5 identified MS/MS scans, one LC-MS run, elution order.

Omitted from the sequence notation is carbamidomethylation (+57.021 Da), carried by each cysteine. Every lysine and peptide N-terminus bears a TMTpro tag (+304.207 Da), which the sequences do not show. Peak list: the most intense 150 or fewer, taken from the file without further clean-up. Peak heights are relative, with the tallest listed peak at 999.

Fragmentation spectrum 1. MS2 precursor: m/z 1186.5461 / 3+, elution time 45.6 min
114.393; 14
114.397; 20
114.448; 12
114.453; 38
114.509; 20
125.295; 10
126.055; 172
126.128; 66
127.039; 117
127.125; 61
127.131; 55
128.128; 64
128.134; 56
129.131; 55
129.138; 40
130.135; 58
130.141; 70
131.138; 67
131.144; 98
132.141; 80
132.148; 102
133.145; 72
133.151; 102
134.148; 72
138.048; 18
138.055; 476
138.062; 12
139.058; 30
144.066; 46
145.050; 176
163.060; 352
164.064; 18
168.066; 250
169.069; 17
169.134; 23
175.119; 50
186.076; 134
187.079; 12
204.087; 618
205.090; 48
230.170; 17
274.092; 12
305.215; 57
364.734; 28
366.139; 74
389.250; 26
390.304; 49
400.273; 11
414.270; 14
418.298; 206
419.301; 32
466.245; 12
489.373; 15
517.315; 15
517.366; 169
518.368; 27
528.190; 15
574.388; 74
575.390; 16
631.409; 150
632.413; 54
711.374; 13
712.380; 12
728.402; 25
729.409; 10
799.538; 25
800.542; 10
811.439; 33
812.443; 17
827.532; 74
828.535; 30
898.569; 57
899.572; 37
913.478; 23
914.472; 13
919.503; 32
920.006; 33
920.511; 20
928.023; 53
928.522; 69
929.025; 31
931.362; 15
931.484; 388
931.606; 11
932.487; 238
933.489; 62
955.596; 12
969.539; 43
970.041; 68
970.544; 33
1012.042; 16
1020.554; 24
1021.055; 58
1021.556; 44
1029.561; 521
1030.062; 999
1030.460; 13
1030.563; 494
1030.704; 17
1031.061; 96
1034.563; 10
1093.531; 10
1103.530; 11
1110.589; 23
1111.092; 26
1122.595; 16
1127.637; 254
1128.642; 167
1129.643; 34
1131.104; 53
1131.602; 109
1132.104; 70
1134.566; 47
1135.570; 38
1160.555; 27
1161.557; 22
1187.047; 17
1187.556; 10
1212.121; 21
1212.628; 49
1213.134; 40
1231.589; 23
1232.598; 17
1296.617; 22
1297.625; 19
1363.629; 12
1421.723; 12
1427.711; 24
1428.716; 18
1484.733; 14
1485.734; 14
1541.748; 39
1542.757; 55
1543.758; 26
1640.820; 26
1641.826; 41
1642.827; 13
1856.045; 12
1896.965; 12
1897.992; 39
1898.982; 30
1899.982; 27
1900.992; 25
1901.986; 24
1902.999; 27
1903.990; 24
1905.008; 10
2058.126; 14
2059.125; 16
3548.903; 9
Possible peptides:
  LVGGPVAGGDPN(HexNAc2Hex8)QTIR (fairly high, 90%)
Explained peaks: reporter 126.128 | reporter 127.125 | reporter 127.131 | reporter 128.128 | reporter 128.134 | reporter 129.131 | reporter 129.138 | reporter 130.135 | reporter 130.141 | reporter 131.138 | reporter 131.144 | reporter 132.141 | reporter 132.148 | reporter 133.145 | reporter 133.151 | reporter 134.148 | ox HexNAc fragment 138.055 | ox HexNAc fragment iso1 139.058 | ox HexNAc fragment 144.066 | ox HexNAc-2H2O 168.066 | ox HexNAc-2H2O iso1 169.069 | y(1) 175.119 | ox HexNAc-H2O 186.076 | ox HexNAc-H2O iso1 187.079 | ox HexNAc 204.087 | ox HexNAc iso1 205.090 | whole tag 305.215 | ox HexHexNAc 366.139 | y(3) 389.250 | a(1) 390.304 | b(1) 418.298 | b(1) iso1 419.301 | a(2) 489.373 | b(2) 517.366 | b(2) iso1 518.368 | ox Hex2HexNAc 528.190 | b(3) 574.388 | b(3) iso1 575.390 | b(4) 631.409 | b(4) iso1 632.413 | y(6)-NH3 711.374 | y(6)-NH3 iso1 712.380 | y(6) 728.402 | y(6) iso1 729.409 | a(6) 799.538 | a(6) iso1 800.542 | b(6) 827.532 | b(6) iso1 828.535 | b(7) 898.569 | b(7) iso1 899.572 | Y0(2+) 928.023 | Y0(2+) iso1 928.522 | Y0(2+) iso2 929.025 | b(8) 955.596 | Y1(2+) 1029.561 | Y1(2+) iso1 1030.062 | Y1(2+) iso2 1030.563 | Y1(2+) iso3 1031.061 | b(10) 1127.637 | b(10) iso1 1128.642 | b(10) iso2 1129.643 | Y2(2+) 1131.104 | Y2(2+) iso1 1131.602 | Y2(2+) iso2 1132.104 | Y3(2+) 1212.121 | Y3(2+) iso1 1212.628 | Y3(2+) iso2 1213.134 | Y1 2058.126 | Y1 iso1 2059.125

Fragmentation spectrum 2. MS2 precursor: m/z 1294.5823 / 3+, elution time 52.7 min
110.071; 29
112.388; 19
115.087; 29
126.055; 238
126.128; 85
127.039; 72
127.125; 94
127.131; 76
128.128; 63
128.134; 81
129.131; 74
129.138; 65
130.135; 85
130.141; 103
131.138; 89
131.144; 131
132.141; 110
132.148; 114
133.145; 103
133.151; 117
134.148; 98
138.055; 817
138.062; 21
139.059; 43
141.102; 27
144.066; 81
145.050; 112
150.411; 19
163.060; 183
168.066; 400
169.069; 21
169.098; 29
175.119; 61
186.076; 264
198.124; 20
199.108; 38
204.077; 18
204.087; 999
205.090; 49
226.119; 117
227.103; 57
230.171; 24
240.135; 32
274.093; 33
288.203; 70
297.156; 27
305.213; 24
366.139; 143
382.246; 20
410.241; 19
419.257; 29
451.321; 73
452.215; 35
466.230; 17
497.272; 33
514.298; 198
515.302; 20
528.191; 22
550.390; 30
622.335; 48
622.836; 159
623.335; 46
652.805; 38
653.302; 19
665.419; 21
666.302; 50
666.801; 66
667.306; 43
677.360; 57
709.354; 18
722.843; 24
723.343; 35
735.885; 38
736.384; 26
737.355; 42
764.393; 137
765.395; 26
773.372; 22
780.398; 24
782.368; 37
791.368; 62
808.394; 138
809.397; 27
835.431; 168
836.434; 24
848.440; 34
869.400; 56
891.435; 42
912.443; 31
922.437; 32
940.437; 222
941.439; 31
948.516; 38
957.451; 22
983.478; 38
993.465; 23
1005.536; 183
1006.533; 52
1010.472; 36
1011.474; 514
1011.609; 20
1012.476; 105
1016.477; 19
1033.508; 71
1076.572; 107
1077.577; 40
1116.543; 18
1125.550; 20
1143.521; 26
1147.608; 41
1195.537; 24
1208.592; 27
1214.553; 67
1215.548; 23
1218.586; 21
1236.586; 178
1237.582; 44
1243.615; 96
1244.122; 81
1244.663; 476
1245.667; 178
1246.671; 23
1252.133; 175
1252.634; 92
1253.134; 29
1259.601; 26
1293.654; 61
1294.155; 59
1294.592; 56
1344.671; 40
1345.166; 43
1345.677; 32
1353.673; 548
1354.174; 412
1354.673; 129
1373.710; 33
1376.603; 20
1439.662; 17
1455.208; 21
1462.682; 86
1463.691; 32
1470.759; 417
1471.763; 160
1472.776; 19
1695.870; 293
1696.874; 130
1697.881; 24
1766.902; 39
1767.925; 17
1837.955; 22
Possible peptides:
  N(HexNAc2Hex6)CSAAPQPEPAAGLASYPELR (fairly high, 90%)
Explained peaks: reporter 126.128 | reporter 127.125 | reporter 127.131 | reporter 128.128 | reporter 128.134 | reporter 129.131 | reporter 129.138 | reporter 130.135 | reporter 130.141 | reporter 131.138 | reporter 131.144 | reporter 132.141 | reporter 132.148 | reporter 133.145 | reporter 133.151 | reporter 134.148 | ox HexNAc fragment 138.055 | ox HexNAc fragment iso1 139.059 | internal AP-CO 141.102 | ox HexNAc fragment 144.066 | ox HexNAc-2H2O 168.066 | ox HexNAc-2H2O iso1 169.069 | internal AP 169.098 | y(1) 175.119 | ox HexNAc-H2O 186.076 | internal PQ-CO 198.124 | internal PE-CO 199.108 | ox HexNAc 204.087 | ox HexNAc iso1 205.090 | internal PQ 226.119 | internal PE 227.103 | internal AAP 240.135 | y(2) 288.203 | internal APQ 297.156 | whole tag 305.213 | ox HexHexNAc 366.139 | internal PAAGL 410.241 | b(1) 419.257 | internal PQPE 452.215 | internal PEPAA 466.230 | y(4)-NH3 497.272 | y(4) 514.298 | y(4) iso1 515.302 | ox Hex2HexNAc 528.191 | y(12)(2+) 622.836 | y(12)(2+) iso1 623.335 | y(5) 677.360 | y(14)(2+) 735.885 | y(14)(2+) iso1 736.384 | b(4) 737.355 | y(6) 764.393 | y(6) iso1 765.395 | a(5) 780.398 | b(5)-NH3 791.368 | b(5) 808.394 | b(5) iso1 809.397 | y(7) 835.431 | y(7) iso1 836.434 | y(16)(2+) 848.440 | y(8) 948.516 | y(9) 1005.536 | y(9) iso1 1006.533 | b(7)-NH3 1016.477 | b(7) 1033.508 | y(10) 1076.572 | y(10) iso1 1077.577 | y(11) 1147.608 | y(12) 1244.663 | y(12) iso1 1245.667 | y(12) iso2 1246.671 | Y0(2+) 1252.133 | Y0(2+) iso1 1252.634 | Y0(2+) iso2 1253.134 | b(9) 1259.601 | Y1(2+) 1353.673 | Y1(2+) iso1 1354.174 | Y1(2+) iso2 1354.673 | y(13) 1373.710 | Y2(2+) 1455.208 | y(14) 1470.759 | y(14) iso1 1471.763 | y(14) iso2 1472.776 | y(16) 1695.870 | y(16) iso1 1696.874 | y(16) iso2 1697.881 | y(17) 1766.902 | y(18) 1837.955

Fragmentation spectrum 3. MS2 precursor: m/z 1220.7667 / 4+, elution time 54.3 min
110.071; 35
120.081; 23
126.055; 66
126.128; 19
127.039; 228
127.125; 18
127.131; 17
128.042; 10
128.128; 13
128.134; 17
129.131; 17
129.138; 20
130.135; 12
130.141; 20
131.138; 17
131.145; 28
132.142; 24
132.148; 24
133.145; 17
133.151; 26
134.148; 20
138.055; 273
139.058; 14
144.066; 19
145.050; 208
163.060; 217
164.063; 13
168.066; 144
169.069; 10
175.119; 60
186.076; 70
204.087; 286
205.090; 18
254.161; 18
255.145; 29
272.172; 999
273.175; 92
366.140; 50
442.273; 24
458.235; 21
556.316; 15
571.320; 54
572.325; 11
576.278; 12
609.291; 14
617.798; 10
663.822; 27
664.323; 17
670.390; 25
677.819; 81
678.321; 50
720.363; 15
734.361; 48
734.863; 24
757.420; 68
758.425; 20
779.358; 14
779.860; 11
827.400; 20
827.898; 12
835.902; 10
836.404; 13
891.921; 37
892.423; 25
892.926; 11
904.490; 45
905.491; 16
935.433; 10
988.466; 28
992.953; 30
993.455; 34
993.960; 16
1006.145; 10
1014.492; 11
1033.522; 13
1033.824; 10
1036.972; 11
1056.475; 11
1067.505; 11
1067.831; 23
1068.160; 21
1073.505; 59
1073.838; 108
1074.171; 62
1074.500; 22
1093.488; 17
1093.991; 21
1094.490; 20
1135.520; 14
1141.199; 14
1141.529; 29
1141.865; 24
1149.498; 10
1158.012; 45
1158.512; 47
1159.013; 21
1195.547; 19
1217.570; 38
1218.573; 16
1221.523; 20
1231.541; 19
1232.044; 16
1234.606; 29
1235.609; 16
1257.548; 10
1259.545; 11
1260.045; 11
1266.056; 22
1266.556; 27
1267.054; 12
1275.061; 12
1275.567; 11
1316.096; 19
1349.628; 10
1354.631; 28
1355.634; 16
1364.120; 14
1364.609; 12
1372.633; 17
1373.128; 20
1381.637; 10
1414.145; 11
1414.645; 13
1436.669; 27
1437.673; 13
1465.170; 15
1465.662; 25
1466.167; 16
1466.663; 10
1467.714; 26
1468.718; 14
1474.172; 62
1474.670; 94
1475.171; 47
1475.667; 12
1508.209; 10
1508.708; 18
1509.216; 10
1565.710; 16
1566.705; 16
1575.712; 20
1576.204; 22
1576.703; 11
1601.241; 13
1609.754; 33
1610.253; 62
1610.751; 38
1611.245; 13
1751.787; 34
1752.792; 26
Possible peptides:
  HNN(HexNAc2Hex9)DTQHIWESDSNEFSVIADPR (fairly high, 90%)
Explained peaks: Imm-H 110.071 | Imm-F 120.081 | reporter 126.128 | reporter 127.125 | reporter 127.131 | reporter 128.128 | reporter 128.134 | reporter 129.131 | reporter 129.138 | reporter 130.135 | reporter 130.141 | reporter 131.138 | reporter 131.145 | reporter 132.142 | reporter 132.148 | reporter 133.145 | reporter 133.151 | reporter 134.148 | ox HexNAc fragment 138.055 | ox HexNAc fragment iso1 139.058 | ox HexNAc fragment 144.066 | ox HexNAc-2H2O 168.066 | ox HexNAc-2H2O iso1 169.069 | y(1) 175.119 | ox HexNAc-H2O 186.076 | ox HexNAc 204.087 | ox HexNAc iso1 205.090 | y(2)-H2O 254.161 | y(2)-NH3 255.145 | y(2) 272.172 | y(2) iso1 273.175 | ox HexHexNAc 366.140 | b(1) 442.273 | y(4) 458.235 | b(2) 556.316 | y(5) 571.320 | y(5) iso1 572.325 | b(7)(2+) 576.278 | y(11)-NH3(2+) 609.291 | y(6) 670.390 | y(7) 757.420 | y(7) iso1 758.425 | y(8) 904.490 | y(8) iso1 905.491 | y(17)-NH3(2+) 992.953 | y(17)-NH3(2+) iso1 993.455 | y(17)-NH3(2+) iso2 993.960 | b(6) 1014.492 | y(9) 1033.522 | b(15)(2+) 1056.475 | Y1(3+) 1073.505 | Y1(3+) iso1 1073.838 | Y1(3+) iso2 1074.171 | Y1(3+) iso3 1074.500 | Y2(3+) 1141.199 | Y2(3+) iso1 1141.529 | Y2(3+) iso2 1141.865 | y(11)-NH3 1217.570 | y(11)-NH3 iso1 1218.573 | y(11) 1234.606 | y(11) iso1 1235.609 | y(12) 1349.628 | b(21)-NH3(2+) 1364.120 | b(21)(2+) 1372.633 | b(21)(2+) iso1 1373.128 | y(13) 1436.669 | y(13) iso1 1437.673 | y(14) 1565.710 | y(14) iso1 1566.705 | Y1(2+) 1609.754 | Y1(2+) iso1 1610.253 | Y1(2+) iso2 1610.751 | Y1(2+) iso3 1611.245 | y(15) 1751.787 | y(15) iso1 1752.792

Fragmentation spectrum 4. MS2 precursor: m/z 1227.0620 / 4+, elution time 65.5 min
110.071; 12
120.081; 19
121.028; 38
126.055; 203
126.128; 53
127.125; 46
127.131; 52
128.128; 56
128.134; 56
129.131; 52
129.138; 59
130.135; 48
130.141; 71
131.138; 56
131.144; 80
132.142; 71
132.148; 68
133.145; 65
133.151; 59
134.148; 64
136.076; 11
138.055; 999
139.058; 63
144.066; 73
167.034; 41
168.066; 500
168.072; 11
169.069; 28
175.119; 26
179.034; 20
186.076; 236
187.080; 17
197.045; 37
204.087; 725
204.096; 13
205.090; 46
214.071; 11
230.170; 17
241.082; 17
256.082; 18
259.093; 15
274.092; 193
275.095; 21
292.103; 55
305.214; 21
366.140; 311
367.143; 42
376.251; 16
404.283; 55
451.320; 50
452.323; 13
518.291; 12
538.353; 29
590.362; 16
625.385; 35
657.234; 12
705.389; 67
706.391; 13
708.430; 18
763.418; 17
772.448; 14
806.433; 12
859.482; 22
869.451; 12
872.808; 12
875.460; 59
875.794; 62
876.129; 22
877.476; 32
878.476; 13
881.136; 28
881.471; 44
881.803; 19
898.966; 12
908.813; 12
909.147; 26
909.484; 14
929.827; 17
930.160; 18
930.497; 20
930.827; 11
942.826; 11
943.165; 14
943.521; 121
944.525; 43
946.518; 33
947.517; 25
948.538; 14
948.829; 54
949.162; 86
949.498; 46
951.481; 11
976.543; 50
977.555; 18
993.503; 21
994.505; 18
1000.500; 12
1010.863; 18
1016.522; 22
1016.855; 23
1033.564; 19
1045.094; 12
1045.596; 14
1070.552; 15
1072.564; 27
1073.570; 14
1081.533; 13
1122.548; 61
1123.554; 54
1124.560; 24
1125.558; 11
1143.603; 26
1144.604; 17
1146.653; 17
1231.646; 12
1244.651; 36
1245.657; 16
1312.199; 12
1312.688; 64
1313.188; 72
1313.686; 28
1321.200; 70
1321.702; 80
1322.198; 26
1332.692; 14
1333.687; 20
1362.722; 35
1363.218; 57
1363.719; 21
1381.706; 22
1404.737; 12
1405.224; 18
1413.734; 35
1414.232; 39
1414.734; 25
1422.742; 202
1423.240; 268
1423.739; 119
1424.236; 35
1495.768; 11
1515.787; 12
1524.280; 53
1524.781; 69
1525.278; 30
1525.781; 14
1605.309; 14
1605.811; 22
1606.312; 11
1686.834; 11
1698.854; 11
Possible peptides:
  VWDTAVGLN(HexNAc5Hex5Fuc1NeuAc1)HTAEPSLQTLER picked at isotope +1 (fairly high, 90%)
Explained peaks: Imm-H 110.071 | reporter 126.128 | reporter 127.125 | reporter 127.131 | reporter 128.128 | reporter 128.134 | reporter 129.131 | reporter 129.138 | reporter 130.135 | reporter 130.141 | reporter 131.138 | reporter 131.144 | reporter 132.142 | reporter 132.148 | reporter 133.145 | reporter 133.151 | reporter 134.148 | ox HexNAc fragment 138.055 | ox HexNAc fragment iso1 139.058 | ox HexNAc fragment 144.066 | ox HexNAc-2H2O 168.066 | ox HexNAc-2H2O iso1 169.069 | y(1) 175.119 | ox HexNAc-H2O 186.076 | ox HexNAc-H2O iso1 187.080 | ox HexNAc 204.087 | ox HexNAc iso1 205.090 | ox NeuAc-H2O 274.092 | ox NeuAc-H2O iso1 275.095 | ox NeuAc 292.103 | whole tag 305.214 | ox HexHexNAc 366.140 | ox HexHexNAc iso1 367.143 | b(1) 404.283 | y(4) 518.291 | b(2) 590.362 | ox HexHexNAcNeuAc 657.234 | b(3) 705.389 | b(3) iso1 706.391 | b(4) 806.433 | b(5) 877.476 | b(5) iso1 878.476 | Y0(3+) 881.136 | Y0(3+) iso1 881.471 | Y0(3+) iso2 881.803 | y(8) 943.521 | y(8) iso1 944.525 | Y1(3+) 948.829 | Y1(3+) iso1 949.162 | Y1(3+) iso2 949.498 | b(6) 976.543 | b(6) iso1 977.555 | Y2(3+) 1016.522 | Y2(3+) iso1 1016.855 | b(7) 1033.564 | y(9) 1072.564 | y(9) iso1 1073.570 | y(10) 1143.603 | y(10) iso1 1144.604 | b(8) 1146.653 | y(11) 1244.651 | y(11) iso1 1245.657 | Y0(2+) 1321.200 | Y0(2+) iso1 1321.702 | Y0(2+) iso2 1322.198 | y(12) 1381.706 | Y1(2+) 1422.742 | Y1(2+) iso1 1423.240 | Y1(2+) iso2 1423.739 | Y1(2+) iso3 1424.236 | Y2(2+) 1524.280 | Y2(2+) iso1 1524.781 | Y2(2+) iso2 1525.278 | Y2(2+) iso3 1525.781 | Y3(2+) 1605.309 | Y3(2+) iso1 1605.811 | Y3(2+) iso2 1606.312

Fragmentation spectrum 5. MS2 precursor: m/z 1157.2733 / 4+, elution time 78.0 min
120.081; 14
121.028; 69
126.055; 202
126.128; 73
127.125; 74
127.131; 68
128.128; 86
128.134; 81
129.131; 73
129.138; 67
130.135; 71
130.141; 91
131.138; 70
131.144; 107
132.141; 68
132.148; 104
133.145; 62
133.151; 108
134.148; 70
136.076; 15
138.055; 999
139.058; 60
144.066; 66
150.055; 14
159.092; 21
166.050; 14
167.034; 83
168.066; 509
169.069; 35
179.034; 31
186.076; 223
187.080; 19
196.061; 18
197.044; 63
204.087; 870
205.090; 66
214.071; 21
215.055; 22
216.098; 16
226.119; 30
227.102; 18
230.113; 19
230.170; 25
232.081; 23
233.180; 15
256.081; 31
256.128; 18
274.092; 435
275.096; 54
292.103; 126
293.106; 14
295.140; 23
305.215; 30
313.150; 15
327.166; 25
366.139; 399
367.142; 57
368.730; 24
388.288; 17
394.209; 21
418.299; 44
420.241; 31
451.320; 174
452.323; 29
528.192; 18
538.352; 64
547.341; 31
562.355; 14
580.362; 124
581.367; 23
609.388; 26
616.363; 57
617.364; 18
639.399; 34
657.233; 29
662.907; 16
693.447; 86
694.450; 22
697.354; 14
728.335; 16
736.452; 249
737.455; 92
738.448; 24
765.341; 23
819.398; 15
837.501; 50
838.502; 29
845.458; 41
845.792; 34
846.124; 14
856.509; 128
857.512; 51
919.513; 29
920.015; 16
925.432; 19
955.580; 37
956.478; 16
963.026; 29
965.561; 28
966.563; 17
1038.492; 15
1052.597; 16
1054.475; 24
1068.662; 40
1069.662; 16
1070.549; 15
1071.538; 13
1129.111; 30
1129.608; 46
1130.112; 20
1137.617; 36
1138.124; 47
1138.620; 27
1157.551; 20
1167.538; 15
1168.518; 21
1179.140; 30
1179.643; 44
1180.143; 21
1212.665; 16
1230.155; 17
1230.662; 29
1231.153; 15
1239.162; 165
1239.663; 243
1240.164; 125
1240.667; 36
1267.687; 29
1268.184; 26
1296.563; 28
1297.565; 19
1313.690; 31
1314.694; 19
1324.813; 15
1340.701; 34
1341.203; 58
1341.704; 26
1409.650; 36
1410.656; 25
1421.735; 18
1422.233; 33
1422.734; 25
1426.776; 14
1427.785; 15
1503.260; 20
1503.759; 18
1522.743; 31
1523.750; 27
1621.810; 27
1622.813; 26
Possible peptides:
  DNATEEEILVYLEK with an N-glycan of about 2352 Da, composition not settled (fairly high, 90%)
Explained peaks: reporter 126.128 | reporter 127.125 | reporter 127.131 | reporter 128.128 | reporter 128.134 | reporter 129.131 | reporter 129.138 | reporter 130.135 | reporter 130.141 | reporter 131.138 | reporter 131.144 | reporter 132.141 | reporter 132.148 | reporter 133.145 | reporter 133.151 | reporter 134.148 | Imm-Y 136.076 | ox HexNAc fragment 138.055 | ox HexNAc fragment iso1 139.058 | ox HexNAc fragment 144.066 | ox HexNAc-2H2O 168.066 | ox HexNAc-2H2O iso1 169.069 | ox HexNAc-H2O 186.076 | ox HexNAc-H2O iso1 187.080 | ox HexNAc 204.087 | ox HexNAc iso1 205.090 | ox NeuAc-H2O 274.092 | ox NeuAc-H2O iso1 275.096 | ox NeuAc 292.103 | ox NeuAc iso1 293.106 | whole tag 305.215 | ox HexHexNAc 366.139 | ox HexHexNAc iso1 367.142 | b(1) 420.241 | y(1) 451.320 | y(1) iso1 452.323 | ox Hex2HexNAc 528.192 | y(2)-H2O 562.355 | y(2) 580.362 | y(2) iso1 581.367 | ox HexHexNAcNeuAc 657.233 | y(3) 693.447 | y(3) iso1 694.450 | y(4)-H2O 838.502 | y(4) 856.509 | y(4) iso1 857.512 | y(5) 955.580 | y(6) 1068.662 | y(6) iso1 1069.662 | Y0(2+) 1137.617 | Y0(2+) iso1 1138.124 | Y0(2+) iso2 1138.620 | Y1(2+) 1239.162 | Y1(2+) iso1 1239.663 | Y1(2+) iso2 1240.164 | Y1(2+) iso3 1240.667 | Y2(2+) 1340.701 | Y2(2+) iso1 1341.203 | Y2(2+) iso2 1341.704 | Y3(2+) 1421.735 | Y3(2+) iso1 1422.233 | Y3(2+) iso2 1422.734

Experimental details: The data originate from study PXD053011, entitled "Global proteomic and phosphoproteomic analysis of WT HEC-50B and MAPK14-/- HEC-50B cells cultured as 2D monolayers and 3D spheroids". The sample is from Homo sapiens. Sample details: strain: HEC-50B; material: cells; time: 12 days culture; extract: phosphopeptides (Fe-NTA enrichment); mixed conditions: wild type and MAPK14 knockout, 2D monolayer and 3D spheroid; fraction: 2. Cleavage enzyme: trypsin. The mass spectrometer used was Orbitrap Exploris 480, with HCD as the fragmentation method.